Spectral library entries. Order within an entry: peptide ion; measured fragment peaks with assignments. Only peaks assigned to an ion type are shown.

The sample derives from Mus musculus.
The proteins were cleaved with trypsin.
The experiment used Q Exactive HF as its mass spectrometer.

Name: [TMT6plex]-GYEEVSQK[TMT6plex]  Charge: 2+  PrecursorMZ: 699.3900
136.076 | 6 "Y immonium"
230.170 | 100 "intact tag"
259.197 | 5 "a1"
287.192 | 13 "b1"
376.276 | 38 "y1"
422.260 | 11 "a2"
450.256 | 10 "b2"
504.335 | 8 "y2"
551.304 | 7 "a3"
579.298 | 18 "b3"
591.367 | 19 "y3"
680.345 | 12 "a4"
690.442 | 8 "y4"
708.341 | 38 "b4"
779.415 | 8 "a5"
807.410 | 14 "b5"
819.480 | 5 "y5"
894.440 | 7 "b6"
948.522 | 4 "y6"
1022.502 | 4 "b7"
How sure: 99%

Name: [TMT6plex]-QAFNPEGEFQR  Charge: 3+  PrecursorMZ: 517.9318
120.081 | 100 "F immonium"
158.093 | 7 "y1-NH3"
175.120 | 31 "y1"
199.108 | 13 "internal PE-CO"
227.103 | 13 "internal PE"
230.170 | 71 "intact tag"
276.134 | 9 "internal FQ"
286.152 | 8 "y2-NH3"
330.234 | 10 "a1"
358.229 | 78 "b1"
401.272 | 30 "a2"
429.266 | 91 "b2"
433.220 | 7 "y3-NH3"
450.247 | 12 "y3"
548.340 | 9 "a3"
576.335 | 45 "b3"
636.312 | 44 "y5"
690.380 | 46 "b4"
747.341 | 30 "y6-H2O"
765.354 | 26 "y6"
862.405 | 9 "y7"
How sure: 99%

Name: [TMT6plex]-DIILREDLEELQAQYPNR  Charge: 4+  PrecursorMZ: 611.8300
101.072 | 39 "Q immonium"
102.056 | 24 "E immonium"
136.076 | 39 "Y immonium"
175.119 | 41 "y1"
200.103 | 9 "internal QA"
212.104 | 17 "internal PN"
230.171 | 40 "intact tag"
272.136 | 12 "y2-NH3"
345.197 | 17 "b1"
369.188 | 28 "y3-NH3"
386.215 | 52 "y3"
532.252 | 9 "y4-NH3"
542.815 | 87 "b7++"
549.279 | 39 "y4"
571.367 | 14 "b3"
599.358 | 24 "b8++"
660.315 | 13 "y5-NH3"
663.878 | 69 "b9++"
677.337 | 29 "y5"
728.400 | 100 "b10++"
748.375 | 43 "y6"
784.943 | 21 "b11++"
848.969 | 16 "b12++"
859.409 | 10 "y7-NH3"
876.431 | 10 "y7"
1067.596 | 13 "b7-NH3"
1455.788 | 10 "b10"
How sure: 99%